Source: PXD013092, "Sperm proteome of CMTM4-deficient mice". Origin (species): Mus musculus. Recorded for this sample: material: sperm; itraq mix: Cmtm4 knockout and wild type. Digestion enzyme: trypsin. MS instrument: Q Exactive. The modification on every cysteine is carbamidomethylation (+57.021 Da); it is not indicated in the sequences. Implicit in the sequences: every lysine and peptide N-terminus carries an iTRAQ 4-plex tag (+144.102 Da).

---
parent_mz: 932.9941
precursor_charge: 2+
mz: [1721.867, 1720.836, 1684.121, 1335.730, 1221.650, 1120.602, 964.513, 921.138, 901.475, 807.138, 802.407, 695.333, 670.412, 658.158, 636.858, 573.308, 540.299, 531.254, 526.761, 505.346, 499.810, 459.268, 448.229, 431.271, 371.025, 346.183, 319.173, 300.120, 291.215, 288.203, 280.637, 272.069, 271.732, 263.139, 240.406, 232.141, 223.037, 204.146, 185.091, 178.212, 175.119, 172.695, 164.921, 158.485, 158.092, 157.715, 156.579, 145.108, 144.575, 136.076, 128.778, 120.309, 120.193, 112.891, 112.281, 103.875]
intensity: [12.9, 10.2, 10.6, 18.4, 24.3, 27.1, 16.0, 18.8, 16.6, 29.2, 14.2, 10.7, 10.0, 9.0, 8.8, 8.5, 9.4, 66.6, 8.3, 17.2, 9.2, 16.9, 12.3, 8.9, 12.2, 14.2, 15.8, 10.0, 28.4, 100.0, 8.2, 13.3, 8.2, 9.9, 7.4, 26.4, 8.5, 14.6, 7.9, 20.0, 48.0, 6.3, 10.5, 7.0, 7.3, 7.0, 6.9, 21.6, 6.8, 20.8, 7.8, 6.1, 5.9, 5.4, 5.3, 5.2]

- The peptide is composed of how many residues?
  Peptide length = 16 residues.

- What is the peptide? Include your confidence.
  SSPDLTGVVAVYEDLR
Est. probability: 0.99
Could also be: n/a

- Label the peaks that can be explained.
  175.12 → y(1)
288.20 → y(2)
695.33 → y(5)
964.51 → y(8)
1120.60 → y(10)
1221.65 → y(11)
232.14 → b(1)
319.17 → b(2)
531.25 → b(4)
802.41 → b(7)
901.48 → b(8)
158.09 → y(1)-NH3
204.15 → a(1)
185.09 → internal-SP
263.14 → internal-VY
300.12 → internal-SPD
136.08 → imm(Y)
145.11 → cleaved tag

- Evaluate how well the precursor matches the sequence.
  theoretical_mz=932.9923; error=+2.0 ppm.